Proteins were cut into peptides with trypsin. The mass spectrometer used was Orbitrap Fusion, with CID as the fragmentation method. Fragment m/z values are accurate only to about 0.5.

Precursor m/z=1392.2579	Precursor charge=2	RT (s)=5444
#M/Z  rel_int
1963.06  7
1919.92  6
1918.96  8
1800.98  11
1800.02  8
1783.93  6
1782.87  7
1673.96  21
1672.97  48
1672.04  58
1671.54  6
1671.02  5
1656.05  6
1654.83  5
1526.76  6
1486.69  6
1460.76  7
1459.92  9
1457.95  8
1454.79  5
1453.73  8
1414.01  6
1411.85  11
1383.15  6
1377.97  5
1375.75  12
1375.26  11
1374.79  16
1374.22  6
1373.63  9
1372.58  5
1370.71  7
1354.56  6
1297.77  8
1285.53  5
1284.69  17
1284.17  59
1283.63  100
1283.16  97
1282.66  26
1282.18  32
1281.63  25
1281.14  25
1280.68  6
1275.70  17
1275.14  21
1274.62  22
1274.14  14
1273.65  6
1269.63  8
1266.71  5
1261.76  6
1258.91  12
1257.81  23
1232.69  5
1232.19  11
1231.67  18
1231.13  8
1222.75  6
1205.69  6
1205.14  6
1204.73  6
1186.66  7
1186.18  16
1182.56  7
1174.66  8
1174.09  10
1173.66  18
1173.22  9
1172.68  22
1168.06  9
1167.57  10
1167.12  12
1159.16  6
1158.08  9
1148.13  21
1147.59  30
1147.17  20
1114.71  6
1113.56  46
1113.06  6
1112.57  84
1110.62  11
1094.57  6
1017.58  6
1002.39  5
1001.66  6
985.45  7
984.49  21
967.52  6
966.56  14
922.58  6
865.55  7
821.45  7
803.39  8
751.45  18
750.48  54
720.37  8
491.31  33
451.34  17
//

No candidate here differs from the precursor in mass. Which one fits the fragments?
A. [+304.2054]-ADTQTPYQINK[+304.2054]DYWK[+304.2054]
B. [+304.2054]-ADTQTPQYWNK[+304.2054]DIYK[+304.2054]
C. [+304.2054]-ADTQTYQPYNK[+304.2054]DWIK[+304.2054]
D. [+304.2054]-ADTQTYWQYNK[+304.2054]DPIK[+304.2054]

C; [+304.2054]-ADTQTYQPYNK[+304.2054]DWIK[+304.2054].

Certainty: 0.99
Peak labels:
y1	451.34
b2	491.31
b4	720.37
y3	750.48
y3 M+1	751.45
b5-H2O	803.39
b5	821.45
y4	865.55
b6-H2O	966.56
b6	984.49
b6 M+1	985.45
b7-H2O	1094.57
b13²⁺	1110.62
b7	1112.57
y13²⁺	1147.59
b14²⁺	1167.12
y14²⁺	1204.73
y5	1297.77
b9	1372.58
y6	1411.85
b10	1486.69
y8	1672.04
y8 M+1	1672.97
y9	1800.02
y9 M+1	1800.98
b11	1918.96
b11 M+1	1919.92
y10	1963.06